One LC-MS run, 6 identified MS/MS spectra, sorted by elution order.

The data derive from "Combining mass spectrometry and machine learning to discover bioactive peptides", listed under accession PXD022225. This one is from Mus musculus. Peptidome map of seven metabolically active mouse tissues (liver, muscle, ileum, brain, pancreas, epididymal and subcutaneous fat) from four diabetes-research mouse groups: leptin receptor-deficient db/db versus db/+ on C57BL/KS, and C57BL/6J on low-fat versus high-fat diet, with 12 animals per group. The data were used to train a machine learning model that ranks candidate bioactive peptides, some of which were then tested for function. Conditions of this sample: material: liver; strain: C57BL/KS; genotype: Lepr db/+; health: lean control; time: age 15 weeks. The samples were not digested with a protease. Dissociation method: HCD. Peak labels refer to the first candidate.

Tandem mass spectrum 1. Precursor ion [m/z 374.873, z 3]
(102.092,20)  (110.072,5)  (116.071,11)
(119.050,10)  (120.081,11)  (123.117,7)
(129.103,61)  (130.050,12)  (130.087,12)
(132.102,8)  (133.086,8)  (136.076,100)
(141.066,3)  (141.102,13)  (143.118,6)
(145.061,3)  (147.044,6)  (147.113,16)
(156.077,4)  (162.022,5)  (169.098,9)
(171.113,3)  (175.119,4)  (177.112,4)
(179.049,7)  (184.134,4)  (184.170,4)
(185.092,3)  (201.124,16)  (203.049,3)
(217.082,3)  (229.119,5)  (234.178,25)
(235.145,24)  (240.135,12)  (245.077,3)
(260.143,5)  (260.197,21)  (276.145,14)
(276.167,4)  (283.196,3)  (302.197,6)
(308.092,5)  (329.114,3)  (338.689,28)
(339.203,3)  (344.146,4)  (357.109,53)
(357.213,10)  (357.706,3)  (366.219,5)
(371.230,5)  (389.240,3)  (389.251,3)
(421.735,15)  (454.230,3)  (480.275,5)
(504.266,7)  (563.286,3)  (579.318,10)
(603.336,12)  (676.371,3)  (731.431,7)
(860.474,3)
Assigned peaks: 136.076 Y immonium, 129.103 y1-H2O, 235.145 a2, 260.197 y2, 147.113 y1, 421.735 y7-H2O++, 603.336 y5, 130.087 y1-NH3, 357.213 y6-H2O++, 731.431 y6, 504.266 y4, 366.219 y6++, 480.275 y8++, 371.230 y3-H2O, 344.146 internal VDE, 389.240 y3, 357.706 y6-NH3++, 860.474 y7
Candidate sequences:
- YVEKVDELK: 0.99
Protein match: Acyl-CoA-binding protein (Dbi, P31786)
Order not shown by the fragments: none

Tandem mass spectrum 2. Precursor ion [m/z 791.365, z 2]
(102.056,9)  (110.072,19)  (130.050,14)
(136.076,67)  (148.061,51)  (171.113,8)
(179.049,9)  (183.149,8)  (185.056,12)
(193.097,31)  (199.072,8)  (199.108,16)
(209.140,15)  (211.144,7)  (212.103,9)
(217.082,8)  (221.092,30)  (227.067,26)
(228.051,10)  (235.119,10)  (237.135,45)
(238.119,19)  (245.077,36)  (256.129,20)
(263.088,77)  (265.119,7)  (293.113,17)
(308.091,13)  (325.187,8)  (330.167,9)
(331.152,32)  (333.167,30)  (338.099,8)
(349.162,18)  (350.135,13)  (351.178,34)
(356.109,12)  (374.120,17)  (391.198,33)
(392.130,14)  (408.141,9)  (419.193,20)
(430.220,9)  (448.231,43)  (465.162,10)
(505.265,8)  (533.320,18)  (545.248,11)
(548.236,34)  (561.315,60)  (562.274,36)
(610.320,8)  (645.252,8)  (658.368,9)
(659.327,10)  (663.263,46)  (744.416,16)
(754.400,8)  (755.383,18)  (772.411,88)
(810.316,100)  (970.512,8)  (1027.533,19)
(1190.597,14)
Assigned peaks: 810.316 y7, 772.411 b7, 263.088 y2, 136.076 Y immonium, 148.061 y1, 663.263 internal PTGYED, 237.135 internal HV, 448.231 b4, 245.077 y2-H2O, 562.274 b5, 351.178 internal HVN, 548.236 internal PTGYE, 331.152 b3-H2O, 193.097 internal GY-CO, 221.092 internal GY, 419.193 internal PTGY, 256.129 internal PTG, 1027.533 b10, 238.119 internal PTG-H2O, 110.072 H immonium, 755.383 b7-NH3, 349.162 b3, 293.113 internal YE, 374.120 y3-H2O, 744.416 a7, 199.108 internal PT, 209.140 internal HV-CO, 130.050 y1-H2O, 1190.597 b11, 392.130 y3, 350.135 internal GYE, 545.248 b5-NH3, 465.162 internal GYED, 659.327 b6, 235.119 internal PH, 102.056 E immonium, 408.141 internal YED, 430.220 b4-H2O, 658.368 internal PHVNPL, 212.103 b2, 325.187 internal NPL, 183.149 internal PL-CO, 171.113 internal PT-CO, 505.265 b10-H2O++, 970.512 b9, 754.400 b7-H2O, 265.119 internal YE-CO, 211.144 internal PL
Candidate sequences:
- NPHVNPLPTGYEDE: 0.99
Protein match: Cytochrome c oxidase subunit 6A1, mitochondrial (Cox6a1, P43024)
Order not shown by the fragments: N1-P2, P8-T9

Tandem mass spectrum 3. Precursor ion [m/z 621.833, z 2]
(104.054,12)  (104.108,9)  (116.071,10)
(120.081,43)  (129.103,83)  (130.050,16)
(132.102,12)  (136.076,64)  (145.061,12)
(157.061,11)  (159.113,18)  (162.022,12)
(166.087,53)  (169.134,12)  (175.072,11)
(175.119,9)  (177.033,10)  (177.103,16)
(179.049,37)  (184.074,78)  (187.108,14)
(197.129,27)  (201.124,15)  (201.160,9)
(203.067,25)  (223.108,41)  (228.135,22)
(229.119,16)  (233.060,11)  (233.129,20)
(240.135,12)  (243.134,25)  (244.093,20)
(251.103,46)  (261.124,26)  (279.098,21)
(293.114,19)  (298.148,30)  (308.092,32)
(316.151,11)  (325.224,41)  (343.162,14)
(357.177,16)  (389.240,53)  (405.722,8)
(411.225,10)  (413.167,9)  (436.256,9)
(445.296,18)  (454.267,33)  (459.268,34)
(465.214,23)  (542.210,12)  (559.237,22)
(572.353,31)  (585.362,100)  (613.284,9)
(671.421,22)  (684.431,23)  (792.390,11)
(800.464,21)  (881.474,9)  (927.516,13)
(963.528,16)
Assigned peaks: 585.362 y5, 389.240 y3, 325.224 internal PVK, 454.267 internal PVKE, 243.134 y2-H2O, 203.067 b2, 684.431 y6, 559.237 b5, 357.177 internal LNE, 343.162 internal DLN, 927.516 y8, 542.210 b5-NH3, 132.102 y1, 316.151 b3, 175.072 a2, 413.167 b4-NH3
Candidate sequences:
- SDLNEVPVKEL: 0.99
Protein match: Leucine-rich repeat-containing protein 59 (Lrrc59, Q922Q8)
Order not shown by the fragments: S1-D2, N4-E5, P7-V8, K9-E10

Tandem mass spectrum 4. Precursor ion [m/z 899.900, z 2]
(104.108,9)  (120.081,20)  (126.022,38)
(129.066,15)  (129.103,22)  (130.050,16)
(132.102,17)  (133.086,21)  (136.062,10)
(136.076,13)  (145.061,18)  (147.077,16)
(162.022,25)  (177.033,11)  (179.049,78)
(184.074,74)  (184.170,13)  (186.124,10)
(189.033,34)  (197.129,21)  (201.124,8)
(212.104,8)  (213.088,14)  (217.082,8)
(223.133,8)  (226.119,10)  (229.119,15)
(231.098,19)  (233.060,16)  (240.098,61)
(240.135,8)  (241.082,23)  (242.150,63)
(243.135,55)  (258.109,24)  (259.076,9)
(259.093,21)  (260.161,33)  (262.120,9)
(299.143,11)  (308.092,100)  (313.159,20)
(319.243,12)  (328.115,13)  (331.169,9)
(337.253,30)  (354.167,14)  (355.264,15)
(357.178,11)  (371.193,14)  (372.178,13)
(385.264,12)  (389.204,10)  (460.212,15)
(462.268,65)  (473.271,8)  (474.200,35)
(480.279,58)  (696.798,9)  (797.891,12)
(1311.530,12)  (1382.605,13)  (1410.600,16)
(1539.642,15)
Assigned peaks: 242.150 y2-H2O, 243.135 y2-NH3, 260.161 y2, 241.082 b2-H2O, 259.093 b2, 120.081 F immonium, 231.098 a2, 132.102 y1, 1410.600 b12, 1539.642 b13, 371.193 y3-H2O, 1382.605 a12, 328.115 b3-H2O, 372.178 y3-NH3, 1311.530 b11, 357.178 internal VEQ, 389.204 y3, 696.798 b12-H2O++
Candidate sequences:
- EESSSMERNFNVEQI: 0.90
Protein match: Major urinary protein 3 (Mup3, P04939)
Order not shown by the fragments: S3-N11

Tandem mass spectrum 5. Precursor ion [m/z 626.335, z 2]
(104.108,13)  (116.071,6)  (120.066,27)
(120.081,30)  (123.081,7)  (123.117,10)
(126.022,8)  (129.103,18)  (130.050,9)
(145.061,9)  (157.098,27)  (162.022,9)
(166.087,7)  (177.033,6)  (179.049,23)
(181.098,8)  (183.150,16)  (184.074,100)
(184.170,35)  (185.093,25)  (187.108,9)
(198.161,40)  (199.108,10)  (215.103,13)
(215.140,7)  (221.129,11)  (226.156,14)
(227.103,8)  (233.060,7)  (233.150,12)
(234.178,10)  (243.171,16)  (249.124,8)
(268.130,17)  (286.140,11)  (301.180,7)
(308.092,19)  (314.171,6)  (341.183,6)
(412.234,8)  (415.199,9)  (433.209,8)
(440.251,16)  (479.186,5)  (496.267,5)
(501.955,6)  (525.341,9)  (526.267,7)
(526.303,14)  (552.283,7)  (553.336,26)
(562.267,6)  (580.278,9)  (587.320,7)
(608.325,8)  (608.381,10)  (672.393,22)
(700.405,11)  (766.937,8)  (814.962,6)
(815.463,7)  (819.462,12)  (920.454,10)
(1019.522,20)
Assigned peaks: 120.081 F immonium, 120.066 y1, 157.098 a2, 553.336 internal PKDVL, 185.093 b2, 672.393 y6, 1019.522 b9, 268.130 b3-H2O, 440.251 internal PKDV, 819.462 y7, 233.150 y2, 286.140 b3, 920.454 b8, 580.278 b5, 415.199 b4-H2O, 433.209 b4, 552.283 a5, 215.140 y2-H2O, 562.267 b5-H2O, 341.183 internal PKD
Candidate sequences:
- SPTFFPKDVLT: 0.99
Protein match: Lysosomal alpha-glucosidase (Gaa, P70699)
Order not shown by the fragments: S1-P2, P6-D8

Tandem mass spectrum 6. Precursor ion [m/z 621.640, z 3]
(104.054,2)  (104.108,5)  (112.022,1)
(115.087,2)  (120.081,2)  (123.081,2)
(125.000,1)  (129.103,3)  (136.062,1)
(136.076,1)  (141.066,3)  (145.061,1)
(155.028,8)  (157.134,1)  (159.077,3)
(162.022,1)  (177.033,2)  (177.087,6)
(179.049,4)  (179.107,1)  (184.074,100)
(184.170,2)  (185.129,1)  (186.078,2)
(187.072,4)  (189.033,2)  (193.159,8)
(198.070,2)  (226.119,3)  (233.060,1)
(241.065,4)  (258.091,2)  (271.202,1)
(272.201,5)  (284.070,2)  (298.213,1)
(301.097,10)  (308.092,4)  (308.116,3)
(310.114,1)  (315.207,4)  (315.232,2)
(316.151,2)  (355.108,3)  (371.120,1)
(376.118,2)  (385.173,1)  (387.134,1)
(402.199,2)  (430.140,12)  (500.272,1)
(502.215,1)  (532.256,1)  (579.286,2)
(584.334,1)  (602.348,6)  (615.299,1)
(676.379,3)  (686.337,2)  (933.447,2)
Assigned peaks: 177.087 y2, 187.072 b2, 159.077 a2, 104.054 M immonium, 402.199 y4, 686.337 b7, 933.447 y9, 615.299 b6, 502.215 b5, 371.120 b4-H2O, 385.173 y4-NH3
Candidate sequences:
- ADSDLLALMTGKMNPQSA: 0.90
Protein match: Sterol carrier protein 2 (Scp2, P32020)
Order not shown by the fragments: A1-D2, S3-L5, L8-M9, T10-N14, P15-Q16, S17-A18